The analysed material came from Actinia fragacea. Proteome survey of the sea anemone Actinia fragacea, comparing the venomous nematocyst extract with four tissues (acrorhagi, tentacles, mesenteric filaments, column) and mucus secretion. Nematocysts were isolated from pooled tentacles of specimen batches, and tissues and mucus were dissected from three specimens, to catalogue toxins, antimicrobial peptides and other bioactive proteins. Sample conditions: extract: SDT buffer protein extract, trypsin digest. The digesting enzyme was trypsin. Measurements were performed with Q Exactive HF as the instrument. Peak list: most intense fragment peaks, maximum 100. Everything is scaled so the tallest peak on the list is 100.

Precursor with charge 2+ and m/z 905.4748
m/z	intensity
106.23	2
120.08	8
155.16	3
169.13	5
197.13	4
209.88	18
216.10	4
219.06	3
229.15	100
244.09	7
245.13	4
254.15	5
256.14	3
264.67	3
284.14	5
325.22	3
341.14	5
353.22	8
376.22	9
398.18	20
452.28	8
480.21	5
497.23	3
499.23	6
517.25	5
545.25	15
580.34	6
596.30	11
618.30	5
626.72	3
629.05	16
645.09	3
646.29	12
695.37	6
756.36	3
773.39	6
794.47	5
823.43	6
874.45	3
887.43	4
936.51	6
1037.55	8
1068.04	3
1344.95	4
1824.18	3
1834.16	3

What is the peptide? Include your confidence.
1. NEPVGVVGAITPWNFPL (confidence 0.90)

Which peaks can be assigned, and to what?
| m/z | ion |
|---|---|
| 120.08 | F immonium |
| 169.13 | int PV-CO |
| 197.13 | int PV |
| 216.10 | a2 |
| 229.15 | y2 |
| 244.09 | b2 |
| 245.13 | int FP |
| 254.15 | int PVG |
| 256.14 | int PW-CO |
| 284.14 | int PW |
| 341.14 | b3 |
| 353.22 | int PVGV |
| 376.22 | y3 |
| 398.18 | int PWN |
| 452.28 | int PVGVV |
| 480.21 | b5-NH3 |
| 497.23 | b5 |
| 499.23 | int TPWN |
| 545.25 | int PWNF |
| 596.30 | b6 |
| 695.37 | b7 |
| 756.36 | y6-NH3 |
| 773.39 | y6 |
| 823.43 | b9 |
| 874.45 | y7 |
| 936.51 | b10 |
| 1037.55 | b11 |

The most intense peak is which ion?
The peak at m/z 229.15 is assigned to y2, which represents the last 2 residues (PL), charge 1+.

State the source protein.
Retinal dehydrogenase 1-like (LOC116289168, A0A6P8HH62, Actinia tenebrosa), residues 144 to 160.